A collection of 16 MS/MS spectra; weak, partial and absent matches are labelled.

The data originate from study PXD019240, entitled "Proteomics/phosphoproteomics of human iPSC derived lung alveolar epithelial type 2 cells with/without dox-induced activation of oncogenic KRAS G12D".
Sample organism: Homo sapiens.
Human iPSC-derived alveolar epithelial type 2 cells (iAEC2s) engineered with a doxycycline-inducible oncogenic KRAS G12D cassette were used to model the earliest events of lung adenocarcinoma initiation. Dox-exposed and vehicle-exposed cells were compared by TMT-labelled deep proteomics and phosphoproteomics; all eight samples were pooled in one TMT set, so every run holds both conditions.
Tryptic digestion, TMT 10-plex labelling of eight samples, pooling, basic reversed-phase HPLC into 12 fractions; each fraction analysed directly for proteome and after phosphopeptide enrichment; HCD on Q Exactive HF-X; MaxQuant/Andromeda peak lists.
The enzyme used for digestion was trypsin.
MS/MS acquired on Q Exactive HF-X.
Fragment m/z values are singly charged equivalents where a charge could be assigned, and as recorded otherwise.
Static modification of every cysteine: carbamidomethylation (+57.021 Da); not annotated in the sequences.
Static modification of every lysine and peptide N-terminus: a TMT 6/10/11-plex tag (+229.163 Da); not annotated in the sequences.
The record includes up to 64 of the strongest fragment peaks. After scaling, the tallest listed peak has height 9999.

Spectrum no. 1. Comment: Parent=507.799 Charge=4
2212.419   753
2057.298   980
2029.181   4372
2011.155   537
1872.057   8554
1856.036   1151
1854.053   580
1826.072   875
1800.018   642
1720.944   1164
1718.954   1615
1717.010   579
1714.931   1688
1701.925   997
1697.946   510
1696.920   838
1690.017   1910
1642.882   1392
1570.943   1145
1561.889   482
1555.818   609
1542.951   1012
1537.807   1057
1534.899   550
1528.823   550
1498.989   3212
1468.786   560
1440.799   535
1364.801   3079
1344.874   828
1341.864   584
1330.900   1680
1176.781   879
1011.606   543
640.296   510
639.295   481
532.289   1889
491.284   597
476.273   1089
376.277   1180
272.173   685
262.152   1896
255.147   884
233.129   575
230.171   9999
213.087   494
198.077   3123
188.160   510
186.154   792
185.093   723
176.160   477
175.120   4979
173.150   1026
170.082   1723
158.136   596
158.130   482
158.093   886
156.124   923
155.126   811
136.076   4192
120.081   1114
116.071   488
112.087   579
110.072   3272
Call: GFGYKNSKFHR [90%]
Chemical formula: C86[13C]12H149N22[15N]3O21 | Backbone bonds with an ion: 4 of 10 | Protein's organism: Homo sapiens
Explained peaks:
175.120 → y1
491.284 → b3
1011.606 → b5
1717.010 → b9
1854.053 → b10
158.093 → y1-17
1826.072 → a10
110.072 → immonium H
112.087 → immonium R-17
120.081 → immonium F
136.076 → immonium Y
230.171 → cleaved tag

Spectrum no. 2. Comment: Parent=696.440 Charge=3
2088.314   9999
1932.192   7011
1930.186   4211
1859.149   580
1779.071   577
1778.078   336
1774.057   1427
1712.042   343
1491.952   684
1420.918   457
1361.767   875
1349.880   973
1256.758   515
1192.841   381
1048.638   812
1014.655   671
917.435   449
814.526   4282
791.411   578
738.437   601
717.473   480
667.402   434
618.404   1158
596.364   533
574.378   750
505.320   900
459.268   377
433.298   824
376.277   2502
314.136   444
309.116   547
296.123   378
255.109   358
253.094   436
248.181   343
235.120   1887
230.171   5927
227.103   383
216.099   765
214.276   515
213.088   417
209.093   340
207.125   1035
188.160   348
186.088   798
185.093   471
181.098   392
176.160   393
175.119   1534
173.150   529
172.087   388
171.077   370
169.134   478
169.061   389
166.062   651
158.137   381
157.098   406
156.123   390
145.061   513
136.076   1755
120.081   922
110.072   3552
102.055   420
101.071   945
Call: LKKYEAAYGK [90%]
Chemical formula: C87[13C]16H167N17[15N]4O23 | Backbone bonds with an ion: 5 of 9 | Protein's organism: Homo sapiens
Explained peaks:
376.277 → y1
433.298 → y2
596.364 → y3
667.402 → y4
738.437 → y5
1349.880 → b5
1420.918 → b6
1491.952 → b7
1712.042 → b9
102.055 → immonium E
136.076 → immonium Y
230.171 → cleaved tag

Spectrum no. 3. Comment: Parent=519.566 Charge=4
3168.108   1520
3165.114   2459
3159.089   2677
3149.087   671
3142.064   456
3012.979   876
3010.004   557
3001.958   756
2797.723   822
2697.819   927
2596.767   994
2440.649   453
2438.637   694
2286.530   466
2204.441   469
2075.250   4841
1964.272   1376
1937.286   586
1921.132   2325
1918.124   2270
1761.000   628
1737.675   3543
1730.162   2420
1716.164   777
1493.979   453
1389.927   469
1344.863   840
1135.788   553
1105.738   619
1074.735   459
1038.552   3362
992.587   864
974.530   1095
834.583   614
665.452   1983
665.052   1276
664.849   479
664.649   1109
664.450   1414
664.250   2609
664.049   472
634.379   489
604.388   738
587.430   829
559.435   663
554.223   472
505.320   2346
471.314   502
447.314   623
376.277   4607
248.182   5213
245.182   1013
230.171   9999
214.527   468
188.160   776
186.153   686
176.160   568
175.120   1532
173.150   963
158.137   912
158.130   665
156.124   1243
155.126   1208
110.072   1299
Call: TLQLKEEENKR [45%]
Explained peaks:
175.120 → y1
634.379 → b10^3
2075.250 → precursor
230.171 → cleaved tag

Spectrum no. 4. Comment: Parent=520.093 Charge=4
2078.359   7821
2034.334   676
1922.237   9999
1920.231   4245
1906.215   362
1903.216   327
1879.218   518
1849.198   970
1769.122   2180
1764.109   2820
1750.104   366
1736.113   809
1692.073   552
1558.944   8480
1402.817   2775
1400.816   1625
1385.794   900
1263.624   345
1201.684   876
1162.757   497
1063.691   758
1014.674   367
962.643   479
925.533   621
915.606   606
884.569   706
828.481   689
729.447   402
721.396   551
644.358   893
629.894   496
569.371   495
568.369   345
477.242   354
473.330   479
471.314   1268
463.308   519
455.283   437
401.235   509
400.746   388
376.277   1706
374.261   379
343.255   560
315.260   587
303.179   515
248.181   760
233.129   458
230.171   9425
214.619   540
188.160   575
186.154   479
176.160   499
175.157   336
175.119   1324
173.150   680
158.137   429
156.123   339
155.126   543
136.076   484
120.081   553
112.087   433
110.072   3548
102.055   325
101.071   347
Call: LNTKVTGATKK [90%]
Chemical formula: C82[13C]16H173N19[15N]4O24 | Backbone bonds with an ion: 5 of 10 | Protein's organism: Homo sapiens
Explained peaks:
376.277 → y1
962.643 → y5
1063.691 → y6
1162.757 → y7
343.255 → b1
915.606 → b4
1014.674 → b5
315.260 → a1
230.171 → cleaved tag

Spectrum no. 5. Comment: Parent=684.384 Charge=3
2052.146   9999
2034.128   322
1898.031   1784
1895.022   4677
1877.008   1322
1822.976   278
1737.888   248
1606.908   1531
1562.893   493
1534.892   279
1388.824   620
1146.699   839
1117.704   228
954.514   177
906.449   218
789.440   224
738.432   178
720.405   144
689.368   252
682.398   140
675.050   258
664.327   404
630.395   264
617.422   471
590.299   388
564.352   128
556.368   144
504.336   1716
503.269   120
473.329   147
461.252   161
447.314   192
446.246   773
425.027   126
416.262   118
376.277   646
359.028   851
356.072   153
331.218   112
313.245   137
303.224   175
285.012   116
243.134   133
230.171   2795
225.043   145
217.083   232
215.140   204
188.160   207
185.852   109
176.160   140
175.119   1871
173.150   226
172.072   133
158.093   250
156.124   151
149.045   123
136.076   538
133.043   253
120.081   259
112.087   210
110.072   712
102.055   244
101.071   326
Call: TDGSVVKLESSVSER [90%]
Chemical formula: C81[13C]8H153N21[15N]2O31 | Backbone bonds with an ion: 8 of 14 | Protein's organism: Homo sapiens
Explained peaks:
175.119 → y1
664.327 → y6
906.449 → y8
331.218 → b1
446.246 → b2
503.269 → b3
590.299 → b4
689.368 → b5
158.093 → y1-17
303.224 → a1
102.055 → immonium E
112.087 → immonium R-17
230.171 → cleaved tag

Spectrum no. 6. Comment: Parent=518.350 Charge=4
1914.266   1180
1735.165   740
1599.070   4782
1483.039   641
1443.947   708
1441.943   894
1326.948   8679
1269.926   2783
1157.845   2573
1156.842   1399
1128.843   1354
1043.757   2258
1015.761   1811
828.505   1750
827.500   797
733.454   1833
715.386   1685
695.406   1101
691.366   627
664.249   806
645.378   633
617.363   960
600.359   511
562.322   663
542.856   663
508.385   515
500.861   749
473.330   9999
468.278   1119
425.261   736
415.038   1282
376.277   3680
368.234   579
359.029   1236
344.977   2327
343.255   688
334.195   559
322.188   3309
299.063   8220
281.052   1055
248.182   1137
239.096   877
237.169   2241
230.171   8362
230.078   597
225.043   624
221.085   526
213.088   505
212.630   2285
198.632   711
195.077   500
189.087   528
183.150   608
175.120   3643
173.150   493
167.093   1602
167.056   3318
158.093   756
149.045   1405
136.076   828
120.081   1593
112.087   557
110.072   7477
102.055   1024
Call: KKVLLGVGDPK [99%]
Chemical formula: C85[13C]16H176N18[15N]4O22 | Backbone bonds with an ion: 8 of 10 | Protein's organism: Homo sapiens
Explained peaks:
376.277 → y1
473.330 → y2
237.169 → y2^2
645.378 → y4
1043.757 → b3
1156.842 → b4
1269.926 → b5
1326.948 → b6
1483.039 → b8
1015.761 → a3
1128.843 → a4
230.171 → cleaved tag

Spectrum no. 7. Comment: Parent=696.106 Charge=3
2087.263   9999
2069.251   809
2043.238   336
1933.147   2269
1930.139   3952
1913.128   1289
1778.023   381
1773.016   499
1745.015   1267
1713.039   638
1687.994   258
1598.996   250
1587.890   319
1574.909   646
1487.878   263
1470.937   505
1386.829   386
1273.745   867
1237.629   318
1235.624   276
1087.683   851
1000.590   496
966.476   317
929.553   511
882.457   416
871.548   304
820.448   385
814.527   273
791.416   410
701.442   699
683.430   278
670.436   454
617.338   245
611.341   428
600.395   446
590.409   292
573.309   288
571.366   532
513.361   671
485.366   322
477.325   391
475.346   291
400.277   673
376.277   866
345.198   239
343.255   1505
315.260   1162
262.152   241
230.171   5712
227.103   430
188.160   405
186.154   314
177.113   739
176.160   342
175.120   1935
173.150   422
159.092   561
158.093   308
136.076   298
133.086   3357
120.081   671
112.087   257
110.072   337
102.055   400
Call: LVEVIEEVNKVK [90%]
Chemical formula: C87[13C]12H171N18[15N]3O26 | Backbone bonds with an ion: 5 of 11 | Protein's organism: Homo sapiens
Explained peaks:
376.277 → y1
475.346 → y2
343.255 → b1
571.366 → b3
670.436 → b4
315.260 → a1
102.055 → immonium E
230.171 → cleaved tag

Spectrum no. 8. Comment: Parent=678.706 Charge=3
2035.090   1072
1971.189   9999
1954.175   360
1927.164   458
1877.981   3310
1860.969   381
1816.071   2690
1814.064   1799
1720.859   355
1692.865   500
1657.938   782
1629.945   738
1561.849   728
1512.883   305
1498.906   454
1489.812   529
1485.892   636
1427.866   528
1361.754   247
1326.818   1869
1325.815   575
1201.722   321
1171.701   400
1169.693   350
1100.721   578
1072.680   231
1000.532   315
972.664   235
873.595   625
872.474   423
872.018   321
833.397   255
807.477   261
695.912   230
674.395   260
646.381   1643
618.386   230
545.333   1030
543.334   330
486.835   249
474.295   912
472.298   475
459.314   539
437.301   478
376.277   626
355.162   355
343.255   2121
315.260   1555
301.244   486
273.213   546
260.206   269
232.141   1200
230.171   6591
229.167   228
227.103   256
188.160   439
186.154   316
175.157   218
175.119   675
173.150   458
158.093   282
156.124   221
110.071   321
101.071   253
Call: LEAATKECQALEGR [90%]
Chemical formula: C80[13C]8H150N22[15N]2O28S | Backbone bonds with an ion: 9 of 13 | Protein's organism: Homo sapiens
Explained peaks:
175.119 → y1
232.141 → y2
833.397 → y7
343.255 → b1
472.298 → b2
543.334 → b3
1072.680 → b6
1201.722 → b7
1361.754 → b8
1489.812 → b9
158.093 → y1-17
315.260 → a1
101.071 → immonium Q
230.171 → cleaved tag

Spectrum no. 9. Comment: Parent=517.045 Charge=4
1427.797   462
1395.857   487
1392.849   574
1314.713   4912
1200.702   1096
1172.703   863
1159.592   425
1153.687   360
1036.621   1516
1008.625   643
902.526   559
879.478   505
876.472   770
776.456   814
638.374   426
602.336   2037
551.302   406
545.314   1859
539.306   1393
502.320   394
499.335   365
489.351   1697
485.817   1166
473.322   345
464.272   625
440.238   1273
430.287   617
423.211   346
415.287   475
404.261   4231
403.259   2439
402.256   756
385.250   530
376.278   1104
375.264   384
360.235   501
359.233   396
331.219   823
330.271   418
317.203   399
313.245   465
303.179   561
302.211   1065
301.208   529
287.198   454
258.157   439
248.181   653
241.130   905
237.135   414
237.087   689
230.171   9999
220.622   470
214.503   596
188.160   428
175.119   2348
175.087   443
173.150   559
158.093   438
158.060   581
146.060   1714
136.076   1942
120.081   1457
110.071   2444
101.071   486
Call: SFSQKYDLVVHQR [99%]
Chemical formula: C88[13C]8H151N23[15N]2O25 | Backbone bonds with an ion: 10 of 12 | Protein's organism: Homo sapiens
Explained peaks:
175.119 → y1
303.179 → y2
440.238 → y3
220.622 → y3^2
539.306 → y4
638.374 → y5
317.203 → b1
464.272 → b2
551.302 → b3
1036.621 → b5
1314.713 → b7
1427.797 → b8
158.093 → y1-17
423.211 → y3-17
1008.625 → a5
101.071 → immonium Q
110.071 → immonium H
120.081 → immonium F
136.076 → immonium Y
230.171 → cleaved tag

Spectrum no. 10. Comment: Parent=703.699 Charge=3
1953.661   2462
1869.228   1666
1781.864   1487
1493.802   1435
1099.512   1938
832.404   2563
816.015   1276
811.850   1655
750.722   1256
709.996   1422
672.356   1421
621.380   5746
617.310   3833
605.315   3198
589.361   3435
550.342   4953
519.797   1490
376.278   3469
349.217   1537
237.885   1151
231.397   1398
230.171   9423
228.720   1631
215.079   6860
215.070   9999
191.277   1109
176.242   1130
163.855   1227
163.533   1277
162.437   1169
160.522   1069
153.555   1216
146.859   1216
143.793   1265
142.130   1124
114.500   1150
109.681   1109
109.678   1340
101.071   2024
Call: TNGDSQQPSSSGLASSK [90%]
Chemical formula: C80[13C]8H147N23[15N]2O34 | Backbone bonds with an ion: 5 of 16 | Protein's organism: Homo sapiens
Explained peaks:
376.278 → y1
550.342 → y3
621.380 → y4
617.310 → b4
832.404 → b6
101.071 → immonium Q
230.171 → cleaved tag

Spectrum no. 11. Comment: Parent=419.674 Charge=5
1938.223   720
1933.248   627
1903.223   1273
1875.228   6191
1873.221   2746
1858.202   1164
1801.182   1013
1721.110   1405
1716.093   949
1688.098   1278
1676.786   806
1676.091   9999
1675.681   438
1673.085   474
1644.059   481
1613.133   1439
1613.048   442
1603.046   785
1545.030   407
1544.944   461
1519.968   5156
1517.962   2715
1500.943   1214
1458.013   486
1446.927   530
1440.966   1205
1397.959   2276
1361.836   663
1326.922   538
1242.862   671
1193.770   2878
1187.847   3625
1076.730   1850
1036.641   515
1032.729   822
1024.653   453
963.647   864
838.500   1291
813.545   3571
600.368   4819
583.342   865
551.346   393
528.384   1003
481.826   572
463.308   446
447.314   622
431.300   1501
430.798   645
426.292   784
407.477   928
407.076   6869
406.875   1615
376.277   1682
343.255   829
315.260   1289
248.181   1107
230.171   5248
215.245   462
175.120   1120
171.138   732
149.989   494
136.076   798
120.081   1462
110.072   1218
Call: IM[+15.9949]FNRPKKK [90%]
Chemical formula: C85[13C]16H172N20[15N]4O20S | Backbone bonds with an ion: 3 of 8 | Protein's organism: Homo sapiens
Explained peaks:
376.277 → y1
1187.847 → y4
343.255 → b1
1326.922 → y5-17
1440.966 → y6-17
1688.098 → y8-64
426.292 → b2-64
315.260 → a1
406.875 → precursor-64^5
120.081 → immonium F
230.171 → cleaved tag

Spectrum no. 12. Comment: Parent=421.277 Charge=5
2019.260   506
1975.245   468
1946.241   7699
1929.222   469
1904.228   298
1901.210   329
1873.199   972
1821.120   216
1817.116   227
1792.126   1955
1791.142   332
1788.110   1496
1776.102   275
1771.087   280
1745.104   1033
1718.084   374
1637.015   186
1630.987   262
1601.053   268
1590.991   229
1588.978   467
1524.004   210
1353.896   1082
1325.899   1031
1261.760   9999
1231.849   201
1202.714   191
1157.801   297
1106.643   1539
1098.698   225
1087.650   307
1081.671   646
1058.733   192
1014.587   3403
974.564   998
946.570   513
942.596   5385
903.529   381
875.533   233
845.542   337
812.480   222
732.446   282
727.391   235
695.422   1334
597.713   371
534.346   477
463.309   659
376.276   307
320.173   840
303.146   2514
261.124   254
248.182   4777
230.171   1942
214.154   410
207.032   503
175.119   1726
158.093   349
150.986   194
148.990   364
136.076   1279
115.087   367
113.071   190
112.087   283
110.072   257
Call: GKGKVGRPTASK [90%]
Chemical formula: C82[13C]16H172N22[15N]4O23 | Backbone bonds with an ion: 6 of 11 | Protein's organism: Homo sapiens
Explained peaks:
376.276 → y1
463.309 → y2
534.346 → y3
732.446 → y5
1058.733 → b4
1157.801 → b5
1353.896 → b7-17
112.087 → immonium R-17
230.171 → cleaved tag

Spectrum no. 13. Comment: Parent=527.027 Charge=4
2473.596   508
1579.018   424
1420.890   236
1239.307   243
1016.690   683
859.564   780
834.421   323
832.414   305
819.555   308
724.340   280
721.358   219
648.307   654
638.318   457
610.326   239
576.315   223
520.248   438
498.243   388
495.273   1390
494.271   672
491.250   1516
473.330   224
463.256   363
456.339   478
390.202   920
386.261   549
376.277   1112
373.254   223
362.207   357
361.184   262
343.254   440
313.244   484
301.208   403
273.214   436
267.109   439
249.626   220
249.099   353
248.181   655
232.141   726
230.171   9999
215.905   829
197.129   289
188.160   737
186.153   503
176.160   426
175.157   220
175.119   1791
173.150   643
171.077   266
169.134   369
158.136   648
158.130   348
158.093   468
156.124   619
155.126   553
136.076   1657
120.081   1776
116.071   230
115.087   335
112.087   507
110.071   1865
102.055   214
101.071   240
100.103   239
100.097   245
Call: CTFTSPKTPEHEGR [99%]
Chemical formula: C85[13C]8H147N23[15N]2O28S | Backbone bonds with an ion: 8 of 13 | Protein's organism: Homo sapiens
Explained peaks:
175.119 → y1
232.141 → y2
361.184 → y3
498.243 → y4
249.626 → y4^2
724.340 → y6
390.202 → b1
491.250 → b2
638.318 → b3
158.093 → y1-17
721.358 → b4-18
362.207 → a1
463.256 → a2
610.326 → a3
102.055 → immonium E
110.071 → immonium H
112.087 → immonium R-17
120.081 → immonium F
230.171 → cleaved tag

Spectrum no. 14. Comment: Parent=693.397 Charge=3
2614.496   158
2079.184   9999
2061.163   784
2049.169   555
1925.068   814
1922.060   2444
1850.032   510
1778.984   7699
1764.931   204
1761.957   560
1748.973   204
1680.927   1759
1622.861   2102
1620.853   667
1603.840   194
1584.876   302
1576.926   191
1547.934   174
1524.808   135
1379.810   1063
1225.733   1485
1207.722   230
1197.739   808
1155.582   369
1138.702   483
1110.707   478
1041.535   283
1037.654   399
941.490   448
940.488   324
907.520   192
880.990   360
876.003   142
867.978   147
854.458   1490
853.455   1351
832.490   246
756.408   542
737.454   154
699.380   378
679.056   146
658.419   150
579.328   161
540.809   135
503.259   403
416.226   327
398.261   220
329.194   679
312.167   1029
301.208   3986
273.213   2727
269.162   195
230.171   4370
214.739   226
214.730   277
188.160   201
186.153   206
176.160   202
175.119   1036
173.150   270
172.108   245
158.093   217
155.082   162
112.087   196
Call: APPAKNTSPGPVSSPGR [99%]
Chemical formula: C85[13C]8H154N24[15N]2O27 | Backbone bonds with an ion: 12 of 16 | Protein's organism: Homo sapiens
Explained peaks:
175.119 → y1
329.194 → y3
416.226 → y4
503.259 → y5
699.380 → y7
756.408 → y8
853.455 → y9
940.488 → y10
1041.535 → y11
1155.582 → y12
1680.927 → y15
301.208 → b1
398.261 → b2
1037.654 → b6
1138.702 → b7
1225.733 → b8
1379.810 → b10
158.093 → y1-17
312.167 → y3-17
1207.722 → b8-18
273.213 → a1
1110.707 → a7
1197.739 → a8
737.454 → internal PPAKN
112.087 → immonium R-17
230.171 → cleaved tag

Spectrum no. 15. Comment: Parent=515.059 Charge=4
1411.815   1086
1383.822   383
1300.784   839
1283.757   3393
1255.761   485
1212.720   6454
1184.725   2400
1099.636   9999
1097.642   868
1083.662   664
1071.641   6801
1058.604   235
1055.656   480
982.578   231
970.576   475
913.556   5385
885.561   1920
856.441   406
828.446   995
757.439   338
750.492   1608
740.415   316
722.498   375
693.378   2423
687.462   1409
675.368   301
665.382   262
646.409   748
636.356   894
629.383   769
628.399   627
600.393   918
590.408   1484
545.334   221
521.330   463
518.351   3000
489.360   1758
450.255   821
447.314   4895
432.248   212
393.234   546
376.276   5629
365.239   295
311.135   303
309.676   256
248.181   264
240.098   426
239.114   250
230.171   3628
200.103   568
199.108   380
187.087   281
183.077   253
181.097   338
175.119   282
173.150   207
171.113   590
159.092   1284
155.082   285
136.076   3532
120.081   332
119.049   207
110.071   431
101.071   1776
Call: YKYWLAQQAAK [99%]
Chemical formula: C90[13C]12H156N19[15N]3O22 | Backbone bonds with an ion: 10 of 10 | Protein's organism: Homo sapiens
Explained peaks:
376.276 → y1
447.314 → y2
518.351 → y3
646.409 → y4
393.234 → b1
750.492 → b2
913.556 → b3
1099.636 → b4
1212.720 → b5
1283.757 → b6
1411.815 → b7
628.399 → y4-18
629.383 → y4-17
757.439 → y5-17
365.239 → a1
722.498 → a2
885.561 → a3
1071.641 → a4
1184.725 → a5
1255.761 → a6
1383.822 → a7
200.103 → internal AQ
521.330 → internal KY
101.071 → immonium Q
136.076 → immonium Y
159.092 → immonium W
230.171 → cleaved tag

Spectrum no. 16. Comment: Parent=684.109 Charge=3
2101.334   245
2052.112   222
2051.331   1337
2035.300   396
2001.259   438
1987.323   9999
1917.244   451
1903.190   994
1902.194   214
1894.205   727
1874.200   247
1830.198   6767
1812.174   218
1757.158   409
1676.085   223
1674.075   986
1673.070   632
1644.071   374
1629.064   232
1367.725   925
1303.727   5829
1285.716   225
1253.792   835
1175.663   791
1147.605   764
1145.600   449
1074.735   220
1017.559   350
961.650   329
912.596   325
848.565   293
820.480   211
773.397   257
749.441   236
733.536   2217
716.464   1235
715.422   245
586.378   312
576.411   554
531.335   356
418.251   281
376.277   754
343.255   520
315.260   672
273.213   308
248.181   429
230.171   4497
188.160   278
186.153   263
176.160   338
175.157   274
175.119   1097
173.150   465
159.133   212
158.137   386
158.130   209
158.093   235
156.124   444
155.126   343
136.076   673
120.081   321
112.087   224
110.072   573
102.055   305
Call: LM[+15.9949]KEILDKK [90%]
Chemical formula: C82[13C]16H172N16[15N]4O23S | Backbone bonds with an ion: 6 of 8
Explained peaks:
376.277 → y1
733.536 → y2
848.565 → y3
961.650 → y4
1074.735 → y5
343.255 → b1
1644.071 → y8-64
912.596 → b4-64
1253.792 → b7-64
315.260 → a1
102.055 → immonium E
230.171 → cleaved tag